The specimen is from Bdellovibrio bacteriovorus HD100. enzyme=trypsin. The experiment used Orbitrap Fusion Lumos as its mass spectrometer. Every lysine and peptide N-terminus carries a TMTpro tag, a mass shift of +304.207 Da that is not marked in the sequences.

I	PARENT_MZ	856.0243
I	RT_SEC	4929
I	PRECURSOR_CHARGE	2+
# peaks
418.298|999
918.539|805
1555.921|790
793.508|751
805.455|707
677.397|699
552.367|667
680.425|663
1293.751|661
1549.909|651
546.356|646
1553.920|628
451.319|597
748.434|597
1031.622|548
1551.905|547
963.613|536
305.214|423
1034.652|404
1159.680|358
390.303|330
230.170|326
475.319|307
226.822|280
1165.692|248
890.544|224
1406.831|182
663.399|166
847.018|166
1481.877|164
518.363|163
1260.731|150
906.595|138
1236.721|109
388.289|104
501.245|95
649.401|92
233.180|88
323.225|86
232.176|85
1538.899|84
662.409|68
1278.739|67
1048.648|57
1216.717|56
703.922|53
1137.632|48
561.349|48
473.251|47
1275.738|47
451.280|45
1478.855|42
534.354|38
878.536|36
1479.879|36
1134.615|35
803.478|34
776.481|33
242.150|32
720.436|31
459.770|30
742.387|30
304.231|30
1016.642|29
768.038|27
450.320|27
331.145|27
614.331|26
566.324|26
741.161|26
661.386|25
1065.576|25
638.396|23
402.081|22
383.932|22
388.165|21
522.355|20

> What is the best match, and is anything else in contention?
IGAMAGILQTK
Posterior probability: 0.99
Also possible: nothing close

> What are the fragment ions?
int(LQ): 242.150
cleaved tag: 305.214
int(GAMA): 331.145
a1: 390.303
b1: 418.298
y1: 451.319
b2: 475.319
a3: 518.363
y2-H2O: 534.354
b3: 546.356
y2: 552.367
a4: 649.401
y3-H2O: 662.409
y3-NH3: 663.399
b4: 677.397
y3: 680.425
a5: 720.436
b5: 748.434
y4-NH3: 776.481
y4: 793.508
b6: 805.455
parent-H2O²⁺: 847.018
a7: 890.544
y5: 906.595
b7: 918.539
y6: 963.613
y7-H2O: 1016.642
b8: 1031.622
y7: 1034.652
b9: 1159.680
y8: 1165.692
y9: 1236.721
b10: 1260.731
y10-H2O: 1275.738
y10: 1293.751

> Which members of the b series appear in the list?
b1, b2, b3, b4, b5, b6, b7, b8, b9 and b10.

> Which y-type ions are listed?
y1, y2, y3, y4, y5, y6, y7, y8, y9 and y10.

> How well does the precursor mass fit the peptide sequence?
The mass error is -1.1 ppm, as the calculated m/z is 856.0252.